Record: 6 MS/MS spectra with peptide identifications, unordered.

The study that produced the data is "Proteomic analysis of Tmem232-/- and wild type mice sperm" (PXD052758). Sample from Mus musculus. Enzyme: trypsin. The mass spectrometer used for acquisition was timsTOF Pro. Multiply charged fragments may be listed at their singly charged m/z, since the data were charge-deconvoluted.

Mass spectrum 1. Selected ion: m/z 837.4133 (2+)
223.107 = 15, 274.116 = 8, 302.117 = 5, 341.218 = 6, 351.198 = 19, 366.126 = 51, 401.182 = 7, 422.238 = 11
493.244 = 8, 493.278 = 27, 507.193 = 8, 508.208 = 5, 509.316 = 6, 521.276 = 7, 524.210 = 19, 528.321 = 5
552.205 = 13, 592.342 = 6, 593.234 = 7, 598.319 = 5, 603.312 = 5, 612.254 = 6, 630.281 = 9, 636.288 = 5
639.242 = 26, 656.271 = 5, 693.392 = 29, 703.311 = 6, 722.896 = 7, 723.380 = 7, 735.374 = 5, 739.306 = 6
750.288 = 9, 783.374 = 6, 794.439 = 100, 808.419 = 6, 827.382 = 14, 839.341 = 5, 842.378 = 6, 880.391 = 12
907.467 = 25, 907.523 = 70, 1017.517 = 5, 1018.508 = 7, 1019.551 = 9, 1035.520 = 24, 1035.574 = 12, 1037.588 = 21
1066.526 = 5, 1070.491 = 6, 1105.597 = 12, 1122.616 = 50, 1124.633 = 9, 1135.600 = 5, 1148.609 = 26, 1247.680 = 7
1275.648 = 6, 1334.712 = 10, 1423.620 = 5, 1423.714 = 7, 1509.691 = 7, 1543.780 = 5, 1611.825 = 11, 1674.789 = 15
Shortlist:
  SYDWSQITTVAAFGK (secure, 99%)
Calculated monoisotopic mass: 1672.8097 Da | Precursor mass error: +1.4 ppm | Measured neutral mass: 1672.812 Da
Identified fragments: 794.439 y_8+, 907.523 y_9+, 366.126 b_3+, 1122.616 y_11+, 693.392 y_7+, 493.278 y_5+, 639.242 b_5+, 524.210 a_4+, 351.198 y_3+, 223.107 a_2+, 552.205 b_4+, 1105.597 y_11-NH3+, 1035.574 y_10+, 880.391 b_7+, 422.238 y_4+, 274.116 int WS, 1509.691 b_14-H2O+, 1423.714 y_13+, 592.342 y_6+

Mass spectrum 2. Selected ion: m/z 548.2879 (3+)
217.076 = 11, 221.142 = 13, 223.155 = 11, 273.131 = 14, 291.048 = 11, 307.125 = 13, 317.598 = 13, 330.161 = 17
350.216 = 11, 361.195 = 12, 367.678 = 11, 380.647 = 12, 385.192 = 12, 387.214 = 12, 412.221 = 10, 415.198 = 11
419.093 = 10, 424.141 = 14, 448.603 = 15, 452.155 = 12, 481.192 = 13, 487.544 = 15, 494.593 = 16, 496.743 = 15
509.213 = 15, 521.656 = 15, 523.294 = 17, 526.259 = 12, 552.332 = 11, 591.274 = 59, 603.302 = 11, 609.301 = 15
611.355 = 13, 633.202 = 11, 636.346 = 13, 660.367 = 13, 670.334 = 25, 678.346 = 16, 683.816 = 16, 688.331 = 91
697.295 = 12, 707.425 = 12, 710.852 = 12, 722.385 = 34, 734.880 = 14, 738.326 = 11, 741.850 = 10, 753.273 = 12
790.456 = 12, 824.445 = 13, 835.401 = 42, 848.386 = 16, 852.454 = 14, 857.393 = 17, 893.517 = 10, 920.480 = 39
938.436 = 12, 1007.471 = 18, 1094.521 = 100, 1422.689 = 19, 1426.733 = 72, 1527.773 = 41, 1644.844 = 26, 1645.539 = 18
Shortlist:
  KVASHLATFPTEADR (secure, 99%)
Calculated monoisotopic mass: 1641.8475 Da | Precursor mass error: -3.4 ppm | Measured neutral mass: 1641.842 Da
Identified fragments: 688.331 y_6+, 591.274 y_5+, 835.401 y_7+, 734.880 b_14++, 707.425 b_7+, 790.456 b_8-H2O+

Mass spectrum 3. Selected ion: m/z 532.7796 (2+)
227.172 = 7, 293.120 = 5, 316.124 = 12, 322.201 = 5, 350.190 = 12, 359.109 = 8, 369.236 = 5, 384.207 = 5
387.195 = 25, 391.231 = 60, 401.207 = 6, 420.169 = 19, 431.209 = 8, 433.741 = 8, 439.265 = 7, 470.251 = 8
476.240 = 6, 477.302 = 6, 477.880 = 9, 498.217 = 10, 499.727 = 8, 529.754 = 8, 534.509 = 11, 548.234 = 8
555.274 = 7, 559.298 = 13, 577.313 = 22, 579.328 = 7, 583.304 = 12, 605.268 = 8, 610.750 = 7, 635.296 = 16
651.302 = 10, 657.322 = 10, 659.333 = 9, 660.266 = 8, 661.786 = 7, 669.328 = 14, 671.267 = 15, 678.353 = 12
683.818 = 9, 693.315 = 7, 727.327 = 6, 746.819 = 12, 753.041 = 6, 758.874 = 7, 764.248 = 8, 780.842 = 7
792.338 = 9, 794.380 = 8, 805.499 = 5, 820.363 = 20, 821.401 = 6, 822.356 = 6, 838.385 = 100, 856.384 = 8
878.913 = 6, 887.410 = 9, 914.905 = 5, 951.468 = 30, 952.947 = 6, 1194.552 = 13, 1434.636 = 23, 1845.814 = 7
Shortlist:
  LIC[Carbamidomethyl]TWPFK (secure, 99%)
Calculated monoisotopic mass: 1063.5525 Da | Precursor mass error: -7.3 ppm | Measured neutral mass: 1063.545 Da
Identified fragments: 838.385 y_6+, 391.231 y_3+, 951.468 y_7+, 577.313 y_4+, 820.363 y_6-H2O+, 559.298 y_4-H2O+, 678.353 y_5+, 227.172 b_2+, 476.240 y_7++

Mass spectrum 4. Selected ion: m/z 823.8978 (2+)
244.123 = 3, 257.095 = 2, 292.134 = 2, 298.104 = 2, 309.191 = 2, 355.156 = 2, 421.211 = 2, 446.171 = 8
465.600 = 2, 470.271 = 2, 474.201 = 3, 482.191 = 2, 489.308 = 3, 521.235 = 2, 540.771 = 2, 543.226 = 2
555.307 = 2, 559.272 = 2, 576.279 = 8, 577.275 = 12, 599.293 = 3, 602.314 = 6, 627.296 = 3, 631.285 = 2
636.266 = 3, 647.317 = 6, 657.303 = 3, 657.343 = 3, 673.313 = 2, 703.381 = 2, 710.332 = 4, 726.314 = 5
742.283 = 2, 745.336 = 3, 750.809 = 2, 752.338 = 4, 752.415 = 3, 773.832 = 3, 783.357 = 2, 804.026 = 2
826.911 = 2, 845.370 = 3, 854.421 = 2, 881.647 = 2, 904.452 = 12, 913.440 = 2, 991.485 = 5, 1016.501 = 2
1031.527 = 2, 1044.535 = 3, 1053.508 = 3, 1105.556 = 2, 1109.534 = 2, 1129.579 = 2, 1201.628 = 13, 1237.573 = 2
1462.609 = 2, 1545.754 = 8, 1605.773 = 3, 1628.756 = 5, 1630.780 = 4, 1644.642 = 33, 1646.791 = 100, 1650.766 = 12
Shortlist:
  TPC[Carbamidomethyl]SPLSGSLAPSNMK (probable, 90%)
Calculated monoisotopic mass: 1645.7804 Da | Precursor mass error: +0.4 ppm | Measured neutral mass: 1645.781 Da
Identified fragments: 1646.791 p+, 1201.628 y_12+, 904.452 y_9+, 576.279 y_5+, 446.171 b_4+, 1545.754 y_15+, 647.317 y_6+, 991.485 y_10+, 1053.508 b_11-H2O+, 1237.573 b_13-H2O+, 543.226 b_5+

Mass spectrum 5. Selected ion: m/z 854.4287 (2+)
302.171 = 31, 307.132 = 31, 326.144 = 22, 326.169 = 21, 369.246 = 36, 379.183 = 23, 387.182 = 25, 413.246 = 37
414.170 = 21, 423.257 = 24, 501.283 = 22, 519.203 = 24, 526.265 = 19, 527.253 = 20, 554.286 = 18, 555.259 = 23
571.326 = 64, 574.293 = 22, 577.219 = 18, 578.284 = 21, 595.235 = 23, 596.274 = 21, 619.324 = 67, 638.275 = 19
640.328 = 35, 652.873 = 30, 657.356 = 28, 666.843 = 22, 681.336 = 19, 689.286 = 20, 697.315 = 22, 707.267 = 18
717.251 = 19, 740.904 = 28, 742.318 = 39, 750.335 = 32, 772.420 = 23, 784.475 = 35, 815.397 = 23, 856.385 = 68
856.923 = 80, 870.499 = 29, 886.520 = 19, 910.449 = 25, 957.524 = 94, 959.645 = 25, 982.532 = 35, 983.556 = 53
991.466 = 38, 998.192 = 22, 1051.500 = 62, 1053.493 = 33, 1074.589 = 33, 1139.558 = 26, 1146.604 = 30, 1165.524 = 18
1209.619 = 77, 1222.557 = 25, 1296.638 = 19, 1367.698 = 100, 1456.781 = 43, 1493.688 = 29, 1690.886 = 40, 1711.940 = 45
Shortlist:
  TLSLAGNPVSEAEEYK (probable, 90%)
Calculated monoisotopic mass: 1706.8363 Da | Precursor mass error: +3.8 ppm | Measured neutral mass: 1706.843 Da
Identified fragments: 1051.500 y_9+, 640.328 b_7-NH3+, 750.335 y_6-H2O+, 302.171 b_3+, 1493.688 y_14+, 657.356 b_7+, 1222.557 y_11+, 1165.524 y_10+

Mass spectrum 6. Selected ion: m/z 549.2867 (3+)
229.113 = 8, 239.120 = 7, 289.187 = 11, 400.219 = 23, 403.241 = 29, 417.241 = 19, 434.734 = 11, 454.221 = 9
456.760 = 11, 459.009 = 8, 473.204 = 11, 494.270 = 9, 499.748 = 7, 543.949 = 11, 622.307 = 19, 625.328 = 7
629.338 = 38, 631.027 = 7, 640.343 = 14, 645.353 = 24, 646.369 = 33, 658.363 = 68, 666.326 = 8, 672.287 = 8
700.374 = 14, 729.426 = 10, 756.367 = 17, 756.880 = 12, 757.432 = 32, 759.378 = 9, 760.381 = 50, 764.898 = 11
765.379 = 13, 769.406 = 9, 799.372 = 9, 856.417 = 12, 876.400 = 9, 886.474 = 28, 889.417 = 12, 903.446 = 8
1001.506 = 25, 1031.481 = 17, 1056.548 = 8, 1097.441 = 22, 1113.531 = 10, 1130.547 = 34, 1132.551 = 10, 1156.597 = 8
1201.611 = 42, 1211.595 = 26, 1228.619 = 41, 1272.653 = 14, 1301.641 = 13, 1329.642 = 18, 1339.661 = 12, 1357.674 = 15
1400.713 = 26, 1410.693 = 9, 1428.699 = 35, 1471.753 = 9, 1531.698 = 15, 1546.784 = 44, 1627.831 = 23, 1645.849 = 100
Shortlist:
  VFRPEKEDEVQAAK (secure, 99%)
Calculated monoisotopic mass: 1644.8471 Da | Precursor mass error: -5.4 ppm | Measured neutral mass: 1644.838 Da
Identified fragments: 1645.849 p+, 760.381 y_7+, 1546.784 y_13+, 629.338 b_5+, 1428.699 b_12+, 1130.547 b_9+, 757.432 b_6+, 403.241 b_3+, 886.474 b_7+, 1211.595 b_10-H2O+, 1400.713 a_12+, 1001.506 b_8+, 645.353 y_6+, 400.219 y_4-NH3+, 622.307 y_11++, 417.241 y_4+, 1357.674 b_11+, 700.374 y_12++, 765.379 y_13-NH3++, 1339.661 b_11-H2O+, 889.417 y_8+, 289.187 y_3+, 434.734 b_7-H2O++, 764.898 y_13-H2O++, 1113.531 b_9-NH3+, 1410.693 b_12-H2O+